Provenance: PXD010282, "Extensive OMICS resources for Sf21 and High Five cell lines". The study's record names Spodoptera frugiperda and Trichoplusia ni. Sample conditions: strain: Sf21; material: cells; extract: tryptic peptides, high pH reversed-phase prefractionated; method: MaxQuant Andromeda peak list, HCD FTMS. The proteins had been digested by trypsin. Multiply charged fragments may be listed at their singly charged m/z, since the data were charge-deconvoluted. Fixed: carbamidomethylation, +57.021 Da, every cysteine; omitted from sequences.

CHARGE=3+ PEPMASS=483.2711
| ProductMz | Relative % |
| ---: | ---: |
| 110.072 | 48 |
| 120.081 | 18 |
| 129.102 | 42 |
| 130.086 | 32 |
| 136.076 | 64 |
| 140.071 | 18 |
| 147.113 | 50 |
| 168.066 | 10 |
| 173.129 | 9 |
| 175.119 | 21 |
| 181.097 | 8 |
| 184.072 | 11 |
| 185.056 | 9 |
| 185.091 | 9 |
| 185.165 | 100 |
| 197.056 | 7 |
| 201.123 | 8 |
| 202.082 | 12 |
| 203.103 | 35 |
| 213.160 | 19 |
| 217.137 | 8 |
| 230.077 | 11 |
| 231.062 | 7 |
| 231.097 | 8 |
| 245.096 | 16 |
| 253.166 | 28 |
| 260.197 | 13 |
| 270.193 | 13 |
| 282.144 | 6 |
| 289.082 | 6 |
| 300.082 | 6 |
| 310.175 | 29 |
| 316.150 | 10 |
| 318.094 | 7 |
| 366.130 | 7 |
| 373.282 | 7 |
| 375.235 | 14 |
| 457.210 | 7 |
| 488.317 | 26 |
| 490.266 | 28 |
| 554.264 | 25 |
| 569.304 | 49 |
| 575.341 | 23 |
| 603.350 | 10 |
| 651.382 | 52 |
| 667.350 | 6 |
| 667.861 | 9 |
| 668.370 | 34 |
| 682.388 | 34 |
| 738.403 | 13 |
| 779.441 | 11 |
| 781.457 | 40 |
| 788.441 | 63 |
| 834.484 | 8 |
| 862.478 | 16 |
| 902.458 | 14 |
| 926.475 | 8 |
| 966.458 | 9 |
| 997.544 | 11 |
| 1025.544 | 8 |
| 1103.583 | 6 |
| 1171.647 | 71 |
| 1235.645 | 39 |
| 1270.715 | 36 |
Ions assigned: 129.102 y1-H2O+, 130.086 y1-NH3+, 136.076 immonium Y, 147.113 y1+, 185.165 a2+, 213.160 b2+, 310.175 y2+, 316.150 int. SDL, 457.210 y3+, 490.266 y4-CH4SO+, 554.264 y4+, 603.350 y5-CH4SO+, 667.350 y5+, 667.861 y11++, 781.457 b7+, 902.458 y8-CH4SO+, 966.458 y8+, 1171.647 y10-CH4SO+, 1235.645 y10+, 1270.715 y11-CH4SO+
Possible sequences:
#1 LVIRPSDLPM(ox)YK (confidence 0.99)
Modifications: oxidation on M10
Molecular formula: C66H110N16O18S
Monoisotopic mass: 1446.7905 Da
Cleavages seen: 8 of 11
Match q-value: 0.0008
Order not fixed by the main ion series: I3-R4, P5-D7